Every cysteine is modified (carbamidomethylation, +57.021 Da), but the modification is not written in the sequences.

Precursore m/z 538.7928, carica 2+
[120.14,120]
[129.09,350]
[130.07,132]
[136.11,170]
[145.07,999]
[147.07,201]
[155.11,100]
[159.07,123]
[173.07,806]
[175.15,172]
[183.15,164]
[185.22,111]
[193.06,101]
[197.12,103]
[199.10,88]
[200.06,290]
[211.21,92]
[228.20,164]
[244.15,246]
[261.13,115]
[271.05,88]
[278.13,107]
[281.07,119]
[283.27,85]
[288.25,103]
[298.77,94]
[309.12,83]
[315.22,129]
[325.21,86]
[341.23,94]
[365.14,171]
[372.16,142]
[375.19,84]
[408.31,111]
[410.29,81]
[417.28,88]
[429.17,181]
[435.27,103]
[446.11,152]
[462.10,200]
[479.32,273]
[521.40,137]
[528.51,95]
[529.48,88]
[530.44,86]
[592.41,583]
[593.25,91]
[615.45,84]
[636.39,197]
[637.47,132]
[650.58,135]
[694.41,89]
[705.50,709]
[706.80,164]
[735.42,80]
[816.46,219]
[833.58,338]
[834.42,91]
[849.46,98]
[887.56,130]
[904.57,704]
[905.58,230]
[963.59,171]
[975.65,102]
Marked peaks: 147.07 y1 +K | 278.13 y2 +M | 365.14 y3 +S | 479.32 y4 +N | 592.41 y5 +L | 705.50 y6 +I | 833.58 y7 +Q | 417.28 y7++ | 904.57 y8 +A | 975.65 y9 +A | 173.07 b2 +TA | 244.15 b3 +A | 372.16 b4 +Q | 129.09 y1-H2O | 261.13 y2-NH3 | 816.46 y7-NH3 | 887.56 y8-NH3 | 155.11 b2-H2O | 694.41 b7-H2O | 145.07 a2 | 593.25 y5 13C | 834.42 y7 13C | 905.58 y8 13C
Rank 1: TAAQILNSMK (confidence 99%)
Explained intensity: 57%
Cleavages seen: 9 of 9
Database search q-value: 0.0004
Source protein: Flagellar motor switch protein FliG (fliG, P57176)
Order taken from the database: none

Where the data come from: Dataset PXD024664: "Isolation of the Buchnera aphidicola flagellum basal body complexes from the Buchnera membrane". The sample material stems from Buchnera aphidicola str. APS (Acyrthosiphon pisum). Conditions of this sample: strain: APS (symbiont of Acyrthosiphon pisum); material: Buchnera cells isolated from pea aphids; host: Acyrthosiphon pisum line LSR1, 4th instar. Protease for the digest: trypsin. Spectra were acquired on Orbitrap Fusion. Fragment tolerance: 0.5 m/z.